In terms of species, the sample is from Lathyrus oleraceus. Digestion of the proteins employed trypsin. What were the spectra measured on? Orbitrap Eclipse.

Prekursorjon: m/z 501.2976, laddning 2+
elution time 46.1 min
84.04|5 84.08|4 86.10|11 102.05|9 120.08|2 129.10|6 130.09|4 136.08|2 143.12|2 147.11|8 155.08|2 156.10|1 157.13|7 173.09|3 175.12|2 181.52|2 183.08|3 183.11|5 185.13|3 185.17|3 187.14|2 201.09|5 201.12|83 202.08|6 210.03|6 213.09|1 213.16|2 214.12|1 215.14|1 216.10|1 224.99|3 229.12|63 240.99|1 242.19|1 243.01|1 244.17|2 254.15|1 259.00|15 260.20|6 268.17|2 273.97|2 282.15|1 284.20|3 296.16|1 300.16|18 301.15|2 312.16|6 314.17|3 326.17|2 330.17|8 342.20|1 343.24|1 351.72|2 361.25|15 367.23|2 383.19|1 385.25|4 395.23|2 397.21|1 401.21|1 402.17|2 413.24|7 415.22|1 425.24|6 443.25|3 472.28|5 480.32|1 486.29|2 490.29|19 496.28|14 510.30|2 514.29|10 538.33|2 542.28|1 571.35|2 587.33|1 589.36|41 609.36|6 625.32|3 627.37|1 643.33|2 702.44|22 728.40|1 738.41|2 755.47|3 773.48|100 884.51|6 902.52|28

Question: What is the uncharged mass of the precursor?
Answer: 1000.581 Da. Working: subtract the proton mass 1.00728 from the m/z, then multiply by 2.

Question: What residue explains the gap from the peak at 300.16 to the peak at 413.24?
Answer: The match is leucine or isoleucine (L/I): gap 113.08, residue mass 113.08.

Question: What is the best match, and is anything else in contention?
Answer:
* VEAIVETIK [99%]

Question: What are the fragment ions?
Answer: 147.11 (y1) | 260.20 (y2) | 361.25 (y3) | 490.29 (y4) | 589.36 (y5) | 702.44 (y6) | 351.72 (y6++) | 773.48 (y7) | 902.52 (y8) | 229.12 (b2) | 300.16 (b3) | 413.24 (b4) | 129.10 (y1-H2O) | 130.09 (y1-NH3) | 242.19 (y2-H2O) | 343.24 (y3-H2O) | 472.28 (y4-H2O) | 571.35 (y5-H2O) | 755.47 (y7-H2O) | 884.51 (y8-H2O) | 443.25 (y8-NH3++) | 282.15 (b3-H2O) | 395.23 (b4-H2O) | 201.12 (a2) | 385.25 (a4) | 157.13 (int. AI-CO) | 173.09 (int. EA-CO) | 183.08 (int. EA-H2O) | 185.13 (int. AI) | 185.17 (int. IV-CO) | 187.14 (int. TI-CO) | 201.09 (int. EA) | 213.16 (int. IV) | 215.14 (int. TI) | 284.20 (int. AIV) | 296.16 (int. EAI-H2O) | 312.16 (int. VET-H2O) | 314.17 (int. EAI) | 330.17 (int. VET) | 342.20 (int. IVE) | 84.04 (imm E-H2O) | 84.08 (imm K-NH3) | 86.10 (imm L/I) | 102.05 (imm E)

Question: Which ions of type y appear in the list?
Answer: y1, y2, y3, y4, y5, y6, y7 and y8.